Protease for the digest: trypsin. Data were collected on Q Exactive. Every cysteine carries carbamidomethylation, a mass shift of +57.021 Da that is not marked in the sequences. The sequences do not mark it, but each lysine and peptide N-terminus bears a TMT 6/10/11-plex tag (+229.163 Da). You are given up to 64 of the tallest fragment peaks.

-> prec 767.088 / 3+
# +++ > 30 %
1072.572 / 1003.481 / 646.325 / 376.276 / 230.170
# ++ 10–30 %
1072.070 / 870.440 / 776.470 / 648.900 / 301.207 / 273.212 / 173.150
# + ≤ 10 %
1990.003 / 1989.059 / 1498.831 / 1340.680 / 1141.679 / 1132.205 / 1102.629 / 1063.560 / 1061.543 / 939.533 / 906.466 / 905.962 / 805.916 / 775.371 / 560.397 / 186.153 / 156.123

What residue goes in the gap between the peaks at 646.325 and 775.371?
Difference 129.046, in line with glutamate (E) (residue mass 129.043).

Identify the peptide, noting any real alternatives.
#1 ATEDELDKYSEALK [99%]

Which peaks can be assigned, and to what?
230.17 tag ion; 273.21 a1+; 301.21 b1+; 376.28 y1+; 560.40 y3+; 646.33 b4+; 648.90 y7++; 775.37 b5+; 776.47 y5+; 805.92 b10++; 870.44 b11++; 905.96 b12++; 906.47 b12++ isotope; 939.53 y6+; 1003.48 b7+

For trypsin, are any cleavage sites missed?
The peptide has 1, after K8.

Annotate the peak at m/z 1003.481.
Ion b7+ is the peak at m/z 1003.481: the first 7 residues (ATEDELD), charge 1+.

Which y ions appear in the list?
y1, y3, y5, y6 and y7.